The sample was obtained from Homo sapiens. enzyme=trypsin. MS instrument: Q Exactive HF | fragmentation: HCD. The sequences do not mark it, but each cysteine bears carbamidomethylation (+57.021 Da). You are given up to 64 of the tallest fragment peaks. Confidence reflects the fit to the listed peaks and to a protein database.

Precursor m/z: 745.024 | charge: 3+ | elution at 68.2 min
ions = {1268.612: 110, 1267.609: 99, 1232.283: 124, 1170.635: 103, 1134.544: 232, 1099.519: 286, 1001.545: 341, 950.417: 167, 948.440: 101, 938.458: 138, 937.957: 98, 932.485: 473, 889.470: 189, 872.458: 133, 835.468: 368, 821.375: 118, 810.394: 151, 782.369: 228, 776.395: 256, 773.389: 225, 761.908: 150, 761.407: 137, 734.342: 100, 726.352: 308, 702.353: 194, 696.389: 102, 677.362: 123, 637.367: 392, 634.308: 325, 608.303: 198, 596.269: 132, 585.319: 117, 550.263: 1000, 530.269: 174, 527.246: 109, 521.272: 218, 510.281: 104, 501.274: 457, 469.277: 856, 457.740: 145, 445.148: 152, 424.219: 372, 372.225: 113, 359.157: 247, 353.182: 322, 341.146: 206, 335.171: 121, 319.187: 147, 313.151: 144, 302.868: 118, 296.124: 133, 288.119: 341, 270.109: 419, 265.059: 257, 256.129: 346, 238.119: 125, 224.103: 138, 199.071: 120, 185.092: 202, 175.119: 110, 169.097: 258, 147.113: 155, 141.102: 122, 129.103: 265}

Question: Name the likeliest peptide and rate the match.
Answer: ESAAPASPAPSPAPS(+79.97)PTPAPPQK
Reliability: very high, 99%

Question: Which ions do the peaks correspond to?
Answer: 550.263 [y10^2], 469.277 [y4], 501.274 [y10-H3PO4^2], 270.109 [b3-H2O], 637.367 [y6], 424.219 [PASPA internal], 835.468 [y8], 256.129 [PAS internal], 1001.545 [y10-H3PO4], 288.119 [b3], 634.308 [y12^2], 353.182 [PASP internal], 726.352 [y14^2], 1099.519 [y10], 129.103 [y1-H2O], 169.097 [AP internal], 265.059 [PS(+79.97) internal], 359.157 [b4], 1134.544 [b13], 782.369 [b9], 521.272 [PASPAP internal], 341.146 [b4-H2O], 185.092 [SP internal], 147.113 [y1], 810.394 [y16^2], 761.908 [y16-H3PO4^2+i], 319.187 [y6^2], 938.458 [y19^2+i], 761.407 [y16-H3PO4^2], 596.269 [b7-H2O], 238.119 [PAS-H2O internal], 677.362 [y14-H3PO4^2], 141.102 [AP-CO internal], 199.071 [b2-H2O], 585.319 [y12-H3PO4^2], 372.225 [y3], 1268.612 [y12+i], 527.246 [b6], 948.440 [b11-H2O], 1267.609 [y12], 937.957 [y19^2]

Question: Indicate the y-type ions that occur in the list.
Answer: y1, y3, y4, y6, y8, y10, y12, y14, y16 and y19.

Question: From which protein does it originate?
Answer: MAP7 domain-containing protein 1 (MAP7D1, Q3KQU3), residues 538 to 560.

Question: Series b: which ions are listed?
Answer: b3, b4, b6, b9 and b13.

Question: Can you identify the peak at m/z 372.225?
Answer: The ion at m/z 372.225 is y3, corresponding to the last 3 residues (PQK), charge 1+.